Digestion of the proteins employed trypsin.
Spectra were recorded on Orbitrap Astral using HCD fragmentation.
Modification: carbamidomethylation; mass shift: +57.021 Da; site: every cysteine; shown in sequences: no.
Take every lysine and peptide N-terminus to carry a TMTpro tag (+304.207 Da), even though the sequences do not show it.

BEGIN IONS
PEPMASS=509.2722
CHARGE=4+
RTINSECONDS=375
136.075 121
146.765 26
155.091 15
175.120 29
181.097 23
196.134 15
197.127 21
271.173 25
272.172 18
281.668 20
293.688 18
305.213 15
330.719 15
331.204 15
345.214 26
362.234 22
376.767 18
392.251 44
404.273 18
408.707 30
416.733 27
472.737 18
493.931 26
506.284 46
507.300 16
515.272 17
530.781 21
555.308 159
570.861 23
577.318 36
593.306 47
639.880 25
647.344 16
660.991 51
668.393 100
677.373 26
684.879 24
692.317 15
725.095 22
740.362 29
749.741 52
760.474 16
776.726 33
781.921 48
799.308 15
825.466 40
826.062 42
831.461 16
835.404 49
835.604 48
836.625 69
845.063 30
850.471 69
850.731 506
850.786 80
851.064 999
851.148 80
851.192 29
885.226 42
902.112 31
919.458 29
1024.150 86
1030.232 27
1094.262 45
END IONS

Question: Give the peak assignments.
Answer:
m/z 136.075: imm Y
m/z 175.120: y1
m/z 272.172: y2
m/z 305.213: cleaved tag
m/z 392.251: b1
m/z 408.707: y7-H2O^2
m/z 472.737: y8-H2O^2
m/z 493.931: y12^3
m/z 506.284: y4
m/z 555.308: b2
m/z 577.318: y5
m/z 593.306: y10-H2O^2
m/z 668.393: b3
m/z 831.461: b4

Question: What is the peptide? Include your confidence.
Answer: SYLYQLQQEAPHPR, probability 0.99

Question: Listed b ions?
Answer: b1, b2, b3 and b4.

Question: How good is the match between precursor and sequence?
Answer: The calculated value is m/z 509.2737, and the resulting error is -2.9 ppm.

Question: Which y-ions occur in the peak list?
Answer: y1, y2, y4, y5 and y12.